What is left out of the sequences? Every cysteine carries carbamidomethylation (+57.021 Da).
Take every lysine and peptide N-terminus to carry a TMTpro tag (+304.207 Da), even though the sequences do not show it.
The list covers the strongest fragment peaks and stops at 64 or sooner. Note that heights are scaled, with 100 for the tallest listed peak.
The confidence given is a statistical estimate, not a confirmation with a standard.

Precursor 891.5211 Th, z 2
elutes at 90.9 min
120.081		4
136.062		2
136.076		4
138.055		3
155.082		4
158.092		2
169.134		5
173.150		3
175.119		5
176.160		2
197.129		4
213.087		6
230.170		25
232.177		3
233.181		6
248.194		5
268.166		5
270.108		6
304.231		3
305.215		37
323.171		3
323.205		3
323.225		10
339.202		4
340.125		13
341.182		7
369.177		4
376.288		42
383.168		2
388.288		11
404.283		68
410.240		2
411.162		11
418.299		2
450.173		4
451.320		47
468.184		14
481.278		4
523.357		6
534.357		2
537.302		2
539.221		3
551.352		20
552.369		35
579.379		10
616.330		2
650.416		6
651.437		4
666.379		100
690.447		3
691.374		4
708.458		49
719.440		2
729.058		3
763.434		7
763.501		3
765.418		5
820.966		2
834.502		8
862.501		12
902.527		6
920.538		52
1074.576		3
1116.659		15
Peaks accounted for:
451.320 → y1 +K
552.369 → y2 +T
651.437 → y3 +V
708.458 → y4 +G
920.538 → y6 +PD
1116.659 → y8 +PV
404.283 → b1 +V
551.352 → b2 +F
666.379 → b3 +D
763.434 → b4 +P
862.501 → b5 +V
1074.576 → b7 +PD
534.357 → y2-H2O
690.447 → y4-H2O
902.527 → y6-H2O
376.288 → a1
523.357 → a2
834.502 → a5
169.134 → internal PV-CO
197.129 → internal PV
213.087 → internal DP
270.108 → internal PDG
369.177 → internal VPDG
120.081 → imm F
305.215 → cleaved tag
Putative peptide: VFDPVPDGVTK
Certainty: confident
Monoisotopic mass: 1781.0220 Da
Precursor error: +3.1 ppm
Bond coverage: 9 of 10
From protein: ATP-dependent RNA helicase A (Dhx9, O70133)
Residues: 700-710
Taxon: Mus musculus
Measured neutral mass: 1781.028 Da
Order not fixed by the main ion series: P6-D7

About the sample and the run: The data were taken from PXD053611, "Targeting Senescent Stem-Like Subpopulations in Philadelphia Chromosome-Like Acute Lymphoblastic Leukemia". Sample: Mus musculus. Recorded for this sample: run type: fraction series; material: leukemia cells from xenograft; health: CRLF2-rearranged Ph-like B-cell acute lymphoblastic leukemia; treatment: ruxolitinib in vivo; extract: TiO2 phosphopeptide enrichment; mixed channels: ruxolitinib 0, 3, 7, 28, 56 days in two xenograft models; fraction: 19. Peptides were produced with trypsin as the protease. MS/MS on Q Exactive HF, fragmentation by HCD.